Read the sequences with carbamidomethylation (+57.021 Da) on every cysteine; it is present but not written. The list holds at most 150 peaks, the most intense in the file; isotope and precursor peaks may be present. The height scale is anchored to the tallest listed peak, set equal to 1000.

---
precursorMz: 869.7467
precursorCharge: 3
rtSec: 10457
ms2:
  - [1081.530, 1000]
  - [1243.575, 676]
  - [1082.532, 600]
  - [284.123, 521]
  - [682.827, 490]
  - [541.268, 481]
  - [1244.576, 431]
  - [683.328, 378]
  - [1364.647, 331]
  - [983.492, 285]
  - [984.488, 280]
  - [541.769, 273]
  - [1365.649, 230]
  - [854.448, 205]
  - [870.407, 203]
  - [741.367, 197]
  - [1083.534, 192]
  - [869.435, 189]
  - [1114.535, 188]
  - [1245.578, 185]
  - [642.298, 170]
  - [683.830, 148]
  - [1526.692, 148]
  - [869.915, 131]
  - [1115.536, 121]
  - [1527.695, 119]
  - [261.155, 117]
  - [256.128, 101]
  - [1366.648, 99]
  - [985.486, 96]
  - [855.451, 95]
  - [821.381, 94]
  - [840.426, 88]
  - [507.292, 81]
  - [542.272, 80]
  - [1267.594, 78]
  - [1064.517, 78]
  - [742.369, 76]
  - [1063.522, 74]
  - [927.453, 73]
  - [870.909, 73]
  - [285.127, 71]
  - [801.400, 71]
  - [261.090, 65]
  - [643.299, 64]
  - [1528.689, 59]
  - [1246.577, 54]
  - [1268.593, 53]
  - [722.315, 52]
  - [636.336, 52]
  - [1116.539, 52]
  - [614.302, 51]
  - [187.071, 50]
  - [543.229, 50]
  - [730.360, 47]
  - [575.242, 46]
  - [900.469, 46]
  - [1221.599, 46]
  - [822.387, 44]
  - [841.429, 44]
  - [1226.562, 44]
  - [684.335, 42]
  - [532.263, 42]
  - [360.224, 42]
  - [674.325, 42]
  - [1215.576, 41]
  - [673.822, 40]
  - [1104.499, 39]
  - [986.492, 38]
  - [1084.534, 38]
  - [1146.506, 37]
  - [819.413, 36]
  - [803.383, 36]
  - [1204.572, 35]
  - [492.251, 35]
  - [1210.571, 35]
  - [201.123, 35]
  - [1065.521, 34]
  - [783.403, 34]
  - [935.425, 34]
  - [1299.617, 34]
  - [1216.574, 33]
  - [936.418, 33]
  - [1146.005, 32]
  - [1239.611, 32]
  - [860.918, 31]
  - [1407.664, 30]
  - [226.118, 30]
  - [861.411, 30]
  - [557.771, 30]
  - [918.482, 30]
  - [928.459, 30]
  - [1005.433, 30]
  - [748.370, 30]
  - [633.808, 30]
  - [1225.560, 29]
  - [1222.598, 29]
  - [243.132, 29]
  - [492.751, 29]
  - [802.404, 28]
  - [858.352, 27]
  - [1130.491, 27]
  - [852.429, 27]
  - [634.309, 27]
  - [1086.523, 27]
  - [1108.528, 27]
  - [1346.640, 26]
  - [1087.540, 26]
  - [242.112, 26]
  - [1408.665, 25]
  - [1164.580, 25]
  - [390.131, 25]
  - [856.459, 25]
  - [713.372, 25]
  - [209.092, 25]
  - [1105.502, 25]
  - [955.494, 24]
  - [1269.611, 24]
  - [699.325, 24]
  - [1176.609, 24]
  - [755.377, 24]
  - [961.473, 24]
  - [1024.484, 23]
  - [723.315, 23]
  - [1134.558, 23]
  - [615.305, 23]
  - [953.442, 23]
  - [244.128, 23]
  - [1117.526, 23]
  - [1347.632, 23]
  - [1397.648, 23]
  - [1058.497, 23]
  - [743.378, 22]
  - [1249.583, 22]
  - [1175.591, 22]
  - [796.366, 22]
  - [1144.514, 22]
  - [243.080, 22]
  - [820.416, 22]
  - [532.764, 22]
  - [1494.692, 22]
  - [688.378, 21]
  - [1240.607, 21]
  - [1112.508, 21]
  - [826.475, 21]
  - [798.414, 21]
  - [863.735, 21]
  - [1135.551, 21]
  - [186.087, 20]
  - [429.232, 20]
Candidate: GQYGHVVIEMEPGEPGSGFEFVNK
Match confidence: 99%
Lower-ranked matches: -
Formula: C117H171N29O37S; Calculated monoisotopic mass: 2606.2111 Da; Mass error: +2.7 ppm; Explained intensity: 81%; Bonds covered: 18 of 23; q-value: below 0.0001
Ions assigned: 261.155 y2 +NK, 360.224 y3 +V, 507.292 y4 +F, 636.336 y5 +E, 783.403 y6 +F, 840.426 y7 +G, 927.453 y8 +S, 1081.530 y10 +PG, 541.268 y10 2+, 1210.571 y11 +E, 1267.594 y12 +G, 1364.647 y13 +P, 682.827 y13 2+, 186.087 b2 +GQ, 543.229 b5 +YGH, 642.298 b6 +V, 741.367 b7 +V, 854.448 b8 +I, 983.492 b9 +E, 492.251 b9 2+, 1114.535 b10 +M, 557.771 b10 2+, 1243.575 b11 +E, 1397.648 b13 +PG, 699.325 b13 2+, 1526.692 b14 +E, 244.128 y2-NH3, 1063.522 y10-H2O, 532.263 y10-H2O 2+, 1249.583 y12-H2O, 1346.640 y13-H2O, 673.822 y13-H2O 2+, 1024.484 y19-NH3 2+, 1225.560 b11-H2O, 614.302 a6, 713.372 a7, 955.494 a9, 1215.576 a11, 863.735 parent-H2O 3+, 187.071 internal GE, 242.112 internal PGS, 243.080 internal EM-H2O, 243.132 internal IE, 261.090 internal EM, 284.123 internal EPG, 390.131 internal EME, 575.242 internal PGSGFE, 285.127 internal EPG 13C, 492.751 b9 2+ 13C, 532.764 y10-H2O 2+ 13C, 541.769 y10 2+ 13C, 542.272 y10 2+ 13C2, 615.305 a6 13C, 643.299 b6 13C, 674.325 y13-H2O 2+ 13C, 683.328 y13 2+ 13C, 683.830 y13 2+ 13C2, 684.335 y13 2+ 13C3, 742.369 b7 13C, 743.378 b7 13C2, 841.429 y7 13C, 855.451 b8 13C, 856.459 b8 13C2, 928.459 y8 13C, 984.488 b9 13C, 985.486 b9 13C2, 986.492 b9 13C3, 1064.517 y10-H2O 13C, 1065.521 y10-H2O 13C2, 1082.532 y10 13C, 1083.534 y10 13C2, 1084.534 y10 13C3, 1115.536 b10 13C, 1116.539 b10 13C2, 1216.574 a11 13C, 1226.562 b11-H2O 13C, 1244.576 b11 13C, 1245.578 b11 13C2, 1246.577 b11 13C3, 1268.593 y12 13C, 1347.632 y13-H2O 13C, 1365.649 y13 13C, 1366.648 y13 13C2, 1527.695 b14 13C, 1528.689 b14 13C2

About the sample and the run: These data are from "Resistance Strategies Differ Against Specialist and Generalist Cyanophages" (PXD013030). Conditions of this sample: organism: Synechococcus; treatment: cyanophage infection. Peptides were produced with trypsin as the protease. Fragment spectra were generated by HCD and measured on Q Exactive.